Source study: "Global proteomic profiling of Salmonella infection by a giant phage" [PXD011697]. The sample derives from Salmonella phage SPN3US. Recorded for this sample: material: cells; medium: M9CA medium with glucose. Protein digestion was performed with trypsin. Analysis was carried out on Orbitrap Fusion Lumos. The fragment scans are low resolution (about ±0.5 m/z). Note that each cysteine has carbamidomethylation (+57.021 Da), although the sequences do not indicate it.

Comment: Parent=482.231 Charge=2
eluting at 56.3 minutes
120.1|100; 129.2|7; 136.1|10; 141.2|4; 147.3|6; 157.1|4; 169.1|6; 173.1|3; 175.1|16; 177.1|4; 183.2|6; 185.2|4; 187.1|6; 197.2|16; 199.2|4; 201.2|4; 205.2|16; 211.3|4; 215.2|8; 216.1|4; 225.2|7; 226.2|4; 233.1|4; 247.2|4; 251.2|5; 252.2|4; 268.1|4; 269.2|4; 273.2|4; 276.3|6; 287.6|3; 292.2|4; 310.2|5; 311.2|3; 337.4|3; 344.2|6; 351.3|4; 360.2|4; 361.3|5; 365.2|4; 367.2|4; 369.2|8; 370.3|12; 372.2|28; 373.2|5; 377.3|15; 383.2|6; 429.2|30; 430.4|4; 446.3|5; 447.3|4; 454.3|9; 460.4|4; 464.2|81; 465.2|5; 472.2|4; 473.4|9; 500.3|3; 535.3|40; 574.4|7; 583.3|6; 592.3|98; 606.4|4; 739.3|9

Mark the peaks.
175.1 y1 +R | 377.3 y3 +SD | 464.2 y4 +S | 535.3 y5 +A | 592.3 y6 +G | 739.3 y7 +F | 370.3 y7++ | 225.2 b2 +[Gln->pyro-Glu]-QL | 372.2 b3 +F | 429.2 b4 +G | 500.3 b5 +A | 157.1 y1-H2O | 446.3 y4-H2O | 197.2 a2 | 344.2 a3 | 473.4 precursor-H2O++ | 120.1 immonium F | 373.2 b3 isotope | 430.4 b4 isotope | 465.2 y4 isotope

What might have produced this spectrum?
[Gln->pyro-Glu]-QLFGASSDR (99%)